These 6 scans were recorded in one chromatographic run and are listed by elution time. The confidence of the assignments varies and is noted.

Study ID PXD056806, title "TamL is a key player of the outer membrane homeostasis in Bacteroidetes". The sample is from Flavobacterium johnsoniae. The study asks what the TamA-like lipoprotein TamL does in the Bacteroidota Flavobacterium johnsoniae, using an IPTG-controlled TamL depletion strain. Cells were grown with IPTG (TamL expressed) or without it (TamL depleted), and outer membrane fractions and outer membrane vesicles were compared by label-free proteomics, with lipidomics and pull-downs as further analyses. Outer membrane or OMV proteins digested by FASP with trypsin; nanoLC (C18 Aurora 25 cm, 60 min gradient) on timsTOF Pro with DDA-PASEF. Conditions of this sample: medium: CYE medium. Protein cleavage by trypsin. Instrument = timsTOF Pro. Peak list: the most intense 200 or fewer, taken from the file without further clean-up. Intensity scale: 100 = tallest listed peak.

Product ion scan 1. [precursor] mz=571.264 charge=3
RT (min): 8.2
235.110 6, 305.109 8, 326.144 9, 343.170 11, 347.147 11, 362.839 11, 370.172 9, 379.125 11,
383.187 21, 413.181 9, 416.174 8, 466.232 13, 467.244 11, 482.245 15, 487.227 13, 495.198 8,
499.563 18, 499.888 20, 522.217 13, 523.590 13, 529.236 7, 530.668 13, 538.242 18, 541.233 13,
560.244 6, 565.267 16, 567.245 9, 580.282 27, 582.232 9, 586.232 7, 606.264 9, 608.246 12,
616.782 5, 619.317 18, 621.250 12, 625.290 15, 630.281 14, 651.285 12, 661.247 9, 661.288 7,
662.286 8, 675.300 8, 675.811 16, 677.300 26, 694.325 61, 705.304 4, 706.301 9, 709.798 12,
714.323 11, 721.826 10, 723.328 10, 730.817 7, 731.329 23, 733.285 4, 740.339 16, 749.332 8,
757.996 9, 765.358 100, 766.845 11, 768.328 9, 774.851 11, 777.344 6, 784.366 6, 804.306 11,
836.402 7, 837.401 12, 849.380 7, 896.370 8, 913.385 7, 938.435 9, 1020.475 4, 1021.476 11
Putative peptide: YAQTNNT(-18.01)TAANNQYR
Conf.: doubtful, 35%
Not ruled out: YAQTNNTT(-18.01)AANNQYR (doubtful, 35%); YAQT(-18.01)NNTTAANNQYR (doubtful, 15%)
Positional isomers that this scan does not fully resolve.
What each peak is for the first candidate: 235.110 b2, 370.172 int(NT(-18.01)TA), 383.187 y6++, 466.232 y3, 560.244 b5-H2O, 565.267 parent-H2O+++, 580.282 y4, 675.300 y12++, 677.300 y5-NH3, 694.325 y5, 730.817 y13-NH3++, 765.358 y6, 774.851 y14++, 836.402 y7, 1020.475 y9

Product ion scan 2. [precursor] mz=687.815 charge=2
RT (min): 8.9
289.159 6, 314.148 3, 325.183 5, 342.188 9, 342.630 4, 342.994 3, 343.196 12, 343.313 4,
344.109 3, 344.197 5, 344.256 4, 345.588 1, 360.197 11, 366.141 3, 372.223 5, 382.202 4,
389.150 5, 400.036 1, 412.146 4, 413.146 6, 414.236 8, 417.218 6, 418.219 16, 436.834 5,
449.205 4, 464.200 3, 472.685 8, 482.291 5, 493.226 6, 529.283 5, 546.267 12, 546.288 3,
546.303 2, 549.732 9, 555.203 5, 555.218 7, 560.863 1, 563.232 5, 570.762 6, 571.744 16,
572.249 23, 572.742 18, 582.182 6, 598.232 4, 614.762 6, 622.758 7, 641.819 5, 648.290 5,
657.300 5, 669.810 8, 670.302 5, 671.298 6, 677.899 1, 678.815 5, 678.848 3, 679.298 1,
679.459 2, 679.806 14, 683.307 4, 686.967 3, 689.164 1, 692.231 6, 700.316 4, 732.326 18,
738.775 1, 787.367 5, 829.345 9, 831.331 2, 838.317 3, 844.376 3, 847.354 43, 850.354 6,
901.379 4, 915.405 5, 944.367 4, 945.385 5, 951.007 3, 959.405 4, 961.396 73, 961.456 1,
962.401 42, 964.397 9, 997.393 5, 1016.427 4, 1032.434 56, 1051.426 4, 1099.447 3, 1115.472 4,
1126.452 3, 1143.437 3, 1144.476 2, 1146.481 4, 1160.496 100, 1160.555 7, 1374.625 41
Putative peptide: TIQANN(+0.98)GEEGANR
Conf.: confident, 98%
PTMs: deamidation on N6
Explained intensity: 60%
What each peak is: 289.159 y2, 314.148 int(QAN), 325.183 b3-H2O, 342.188 y3-H2O, 343.196 b3, 344.197 b3 iso1, 360.197 y3, 414.236 b4, 417.218 y4, 472.685 y9-NH3++, 546.267 y5, 571.744 y11-H2O++, 657.300 y6-H2O, 678.815 parent-H2O++, 679.298 parent-NH3++, 683.307 b7-NH3, 700.316 b7, 732.326 y7, 829.345 y8-H2O, 847.354 y8, 944.367 y9-NH3, 961.396 y9, 962.401 y9 iso1, 1032.434 y10, 1160.496 y11, 1374.625 parent

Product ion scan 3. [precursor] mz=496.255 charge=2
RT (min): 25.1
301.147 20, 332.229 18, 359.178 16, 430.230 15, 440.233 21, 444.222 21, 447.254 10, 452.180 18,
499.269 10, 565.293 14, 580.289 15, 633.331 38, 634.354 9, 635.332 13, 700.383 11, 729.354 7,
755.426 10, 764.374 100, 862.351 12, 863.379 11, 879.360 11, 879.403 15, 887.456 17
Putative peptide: NLMWDGKK
Conf.: confident, 99%
PTMs: none
Explained intensity: 50%
Cleavage: one end was not made by the enzyme
What each peak is: 301.147 int(DGK), 332.229 y3, 359.178 b3, 430.230 y4-NH3, 447.254 y4, 633.331 y5, 764.374 y6

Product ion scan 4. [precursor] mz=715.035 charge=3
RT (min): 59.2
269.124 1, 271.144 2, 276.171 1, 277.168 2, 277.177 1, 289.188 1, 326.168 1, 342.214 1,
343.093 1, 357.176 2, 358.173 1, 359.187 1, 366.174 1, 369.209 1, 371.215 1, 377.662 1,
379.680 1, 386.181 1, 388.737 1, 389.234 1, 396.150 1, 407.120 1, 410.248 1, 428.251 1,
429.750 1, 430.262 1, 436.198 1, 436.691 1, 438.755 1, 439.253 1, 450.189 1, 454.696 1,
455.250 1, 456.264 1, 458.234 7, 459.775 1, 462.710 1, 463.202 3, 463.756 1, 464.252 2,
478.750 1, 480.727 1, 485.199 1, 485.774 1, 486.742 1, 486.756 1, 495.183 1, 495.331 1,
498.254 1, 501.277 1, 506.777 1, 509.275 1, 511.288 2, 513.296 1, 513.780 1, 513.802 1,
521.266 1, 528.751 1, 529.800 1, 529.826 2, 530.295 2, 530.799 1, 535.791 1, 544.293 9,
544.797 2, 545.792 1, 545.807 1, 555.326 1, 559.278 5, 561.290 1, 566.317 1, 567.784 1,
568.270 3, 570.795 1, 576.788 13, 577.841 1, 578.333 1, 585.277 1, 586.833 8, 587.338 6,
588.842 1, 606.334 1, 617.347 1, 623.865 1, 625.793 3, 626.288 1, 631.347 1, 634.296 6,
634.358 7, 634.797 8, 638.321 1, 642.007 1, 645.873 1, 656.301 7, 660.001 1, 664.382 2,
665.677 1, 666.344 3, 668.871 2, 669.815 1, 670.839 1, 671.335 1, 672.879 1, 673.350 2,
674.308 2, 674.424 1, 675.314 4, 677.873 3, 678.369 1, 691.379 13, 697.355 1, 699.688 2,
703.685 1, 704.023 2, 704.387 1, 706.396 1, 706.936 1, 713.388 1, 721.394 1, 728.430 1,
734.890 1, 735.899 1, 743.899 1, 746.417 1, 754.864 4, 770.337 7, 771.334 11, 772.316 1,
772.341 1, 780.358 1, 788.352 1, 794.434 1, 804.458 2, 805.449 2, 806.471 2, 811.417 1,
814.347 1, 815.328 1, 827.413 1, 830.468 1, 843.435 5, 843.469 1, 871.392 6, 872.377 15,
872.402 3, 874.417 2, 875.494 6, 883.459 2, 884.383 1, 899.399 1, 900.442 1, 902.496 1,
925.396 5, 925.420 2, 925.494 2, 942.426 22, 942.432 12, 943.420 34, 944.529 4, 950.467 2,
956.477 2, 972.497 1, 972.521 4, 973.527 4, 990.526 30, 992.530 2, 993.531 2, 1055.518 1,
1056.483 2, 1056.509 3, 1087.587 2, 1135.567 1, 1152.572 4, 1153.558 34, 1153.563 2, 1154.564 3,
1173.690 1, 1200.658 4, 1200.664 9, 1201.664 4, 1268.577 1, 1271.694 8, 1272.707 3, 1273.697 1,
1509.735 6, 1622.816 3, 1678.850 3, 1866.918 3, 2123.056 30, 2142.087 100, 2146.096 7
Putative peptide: FKTSGLGIADPIATN(-17.03)DTPEGR
Conf.: doubtful, 35%
Not ruled out: anything else (leaning, 65%)
What each peak is: 271.144 y5-H2O++, 276.171 b2, 357.176 int(GIAD), 377.662 y7-NH3++, 436.691 y8++, 458.234 y4, 463.202 y9-H2O++, 464.252 b4, 486.756 b10-H2O++, 521.266 b5, 528.751 y10++, 535.791 b11-NH3++, 544.293 b11++, 544.797 b11++ iso1, 559.278 y5, 568.270 y11-H2O++, 625.793 y12-H2O++, 634.358 b6, 634.797 y12++, 656.301 y6-H2O, 674.308 y6, 677.873 b14-H2O++, 678.369 b14-H2O++ iso1, 691.379 b7, 771.334 y7, 772.341 y7 iso1, 804.458 b8, 843.435 b17++, 872.377 y8, 875.494 b9, 925.396 y9-H2O, 943.420 y9, 956.477 b19++, 972.521 b10-H2O, 973.527 b10-H2O iso1, 990.526 b10, 1056.483 y10, 1087.587 b11, 1153.558 y11, 1154.564 y11 iso1, 1200.664 b12, 1201.664 b12 iso1, 1268.577 y12, 1271.694 b13, 1272.707 b13 iso1, 1509.735 y15, 1622.816 y16

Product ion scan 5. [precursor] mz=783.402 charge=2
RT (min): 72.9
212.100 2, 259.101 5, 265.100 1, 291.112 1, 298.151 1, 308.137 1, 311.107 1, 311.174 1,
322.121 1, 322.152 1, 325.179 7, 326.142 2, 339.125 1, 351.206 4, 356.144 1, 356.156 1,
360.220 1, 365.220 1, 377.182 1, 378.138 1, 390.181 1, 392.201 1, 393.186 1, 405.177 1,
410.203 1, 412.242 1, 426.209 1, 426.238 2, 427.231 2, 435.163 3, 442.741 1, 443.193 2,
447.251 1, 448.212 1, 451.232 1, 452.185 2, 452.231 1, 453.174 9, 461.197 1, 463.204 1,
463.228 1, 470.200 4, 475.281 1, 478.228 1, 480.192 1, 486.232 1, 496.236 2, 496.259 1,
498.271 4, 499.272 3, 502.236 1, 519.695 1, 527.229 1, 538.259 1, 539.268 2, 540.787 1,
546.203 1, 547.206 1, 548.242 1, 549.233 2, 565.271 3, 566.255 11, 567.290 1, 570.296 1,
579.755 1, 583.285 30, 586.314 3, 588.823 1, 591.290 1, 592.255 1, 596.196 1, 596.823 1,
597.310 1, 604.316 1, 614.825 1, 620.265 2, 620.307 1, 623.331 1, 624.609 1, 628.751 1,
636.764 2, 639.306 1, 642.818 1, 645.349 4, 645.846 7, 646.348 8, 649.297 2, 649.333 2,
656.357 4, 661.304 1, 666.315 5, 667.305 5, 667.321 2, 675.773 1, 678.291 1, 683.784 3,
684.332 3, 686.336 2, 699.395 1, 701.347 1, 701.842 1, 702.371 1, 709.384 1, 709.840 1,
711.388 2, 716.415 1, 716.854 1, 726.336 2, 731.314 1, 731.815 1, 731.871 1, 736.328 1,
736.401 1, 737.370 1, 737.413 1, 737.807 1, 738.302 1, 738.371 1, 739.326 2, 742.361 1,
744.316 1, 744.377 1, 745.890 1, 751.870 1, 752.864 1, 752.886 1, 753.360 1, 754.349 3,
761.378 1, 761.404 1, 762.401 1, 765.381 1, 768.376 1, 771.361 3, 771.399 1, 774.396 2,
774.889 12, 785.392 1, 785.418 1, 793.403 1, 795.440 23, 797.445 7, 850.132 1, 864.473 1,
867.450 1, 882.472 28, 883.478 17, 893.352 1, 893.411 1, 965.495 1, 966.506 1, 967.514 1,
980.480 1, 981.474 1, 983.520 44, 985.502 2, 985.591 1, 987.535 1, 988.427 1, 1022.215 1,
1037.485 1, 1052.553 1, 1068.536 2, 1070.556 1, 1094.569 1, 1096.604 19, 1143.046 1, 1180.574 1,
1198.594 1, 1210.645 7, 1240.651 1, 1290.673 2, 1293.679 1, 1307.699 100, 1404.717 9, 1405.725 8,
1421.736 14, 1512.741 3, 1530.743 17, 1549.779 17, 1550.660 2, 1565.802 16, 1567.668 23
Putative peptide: GSNPNLTSPLSFGFK
Conf.: confident, 99%
PTMs: none
Explained intensity: 64%
Cleavage: one end was not made by the enzyme
What each peak is: 259.101 b3, 351.206 y3, 356.156 b4, 426.238 int(PNLT), 452.185 b5-H2O, 453.174 b5-NH3, 470.200 b5, 498.271 y4, 565.271 b6-H2O, 566.255 b6-NH3, 567.290 y5-H2O, 583.285 b6, 596.823 y11-H2O++, 597.310 y11-NH3++, 645.349 y12-H2O++, 645.846 y12-NH3++, 646.348 y12-NH3++ iso1, 649.333 int(PLSFGF), 666.315 b7-H2O, 667.305 b7-NH3, 667.321 b7-H2O iso1, 684.332 b7, 702.371 y13-H2O++, 745.890 y14-H2O++, 753.360 b8-H2O, 771.361 b8, 774.396 parent-H2O++, 774.889 parent-NH3++, 795.440 y7, 882.472 y8, 883.478 y8 iso1, 983.520 y9, 1068.536 b11, 1096.604 y10, 1210.645 y11, 1290.673 y12-NH3, 1307.699 y12, 1404.717 y13-NH3, 1405.725 y13-NH3 iso1, 1421.736 y13, 1565.802 parent

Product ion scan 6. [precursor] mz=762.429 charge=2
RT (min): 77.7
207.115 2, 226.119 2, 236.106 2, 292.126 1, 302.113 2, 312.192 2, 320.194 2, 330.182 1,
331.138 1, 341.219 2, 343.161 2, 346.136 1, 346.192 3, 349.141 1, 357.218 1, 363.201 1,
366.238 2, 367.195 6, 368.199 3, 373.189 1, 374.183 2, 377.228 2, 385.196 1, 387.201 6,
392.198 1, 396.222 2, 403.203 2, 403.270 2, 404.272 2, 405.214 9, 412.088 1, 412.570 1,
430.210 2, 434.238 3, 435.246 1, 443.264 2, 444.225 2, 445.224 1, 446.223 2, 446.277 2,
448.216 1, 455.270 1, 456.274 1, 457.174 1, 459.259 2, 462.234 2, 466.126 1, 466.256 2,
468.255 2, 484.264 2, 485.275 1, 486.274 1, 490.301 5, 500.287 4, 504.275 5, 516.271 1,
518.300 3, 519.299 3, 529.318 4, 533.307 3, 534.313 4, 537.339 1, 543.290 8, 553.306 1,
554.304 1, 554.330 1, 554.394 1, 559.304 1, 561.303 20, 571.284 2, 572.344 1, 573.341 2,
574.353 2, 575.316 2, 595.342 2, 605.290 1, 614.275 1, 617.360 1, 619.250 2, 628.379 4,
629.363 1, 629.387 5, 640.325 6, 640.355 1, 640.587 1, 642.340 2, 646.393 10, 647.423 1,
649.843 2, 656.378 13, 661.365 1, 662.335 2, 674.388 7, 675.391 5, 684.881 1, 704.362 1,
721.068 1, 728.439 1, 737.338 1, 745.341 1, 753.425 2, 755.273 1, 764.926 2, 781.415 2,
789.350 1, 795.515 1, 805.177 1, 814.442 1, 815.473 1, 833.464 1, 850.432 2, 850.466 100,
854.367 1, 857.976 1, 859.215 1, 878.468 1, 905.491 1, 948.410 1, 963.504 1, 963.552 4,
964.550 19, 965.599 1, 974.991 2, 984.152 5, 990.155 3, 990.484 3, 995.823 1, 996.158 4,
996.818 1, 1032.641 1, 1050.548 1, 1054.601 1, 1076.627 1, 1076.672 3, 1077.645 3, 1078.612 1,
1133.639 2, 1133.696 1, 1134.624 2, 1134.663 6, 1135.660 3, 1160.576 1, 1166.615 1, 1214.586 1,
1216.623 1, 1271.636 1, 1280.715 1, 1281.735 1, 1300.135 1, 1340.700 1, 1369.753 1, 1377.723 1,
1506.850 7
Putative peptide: GVSFGLIPLSSVGYK
Conf.: confident, 99%
PTMs: none
Explained intensity: 46%
Cleavage: one end was not made by the enzyme
What each peak is: 226.119 b3-H2O, 367.195 y3, 368.199 y3 iso1, 373.189 b4-H2O, 405.214 int(SFGL), 430.210 b5-H2O, 448.216 b5, 533.307 a6, 543.290 b6-H2O, 553.306 y5, 561.303 b6, 640.325 y6, 646.393 a7, 656.378 b7-H2O, 674.388 b7, 675.391 b7 iso1, 753.425 y7, 850.466 y8, 963.552 y9, 1076.627 y10, 1133.639 y11, 1280.715 y12, 1377.723 b14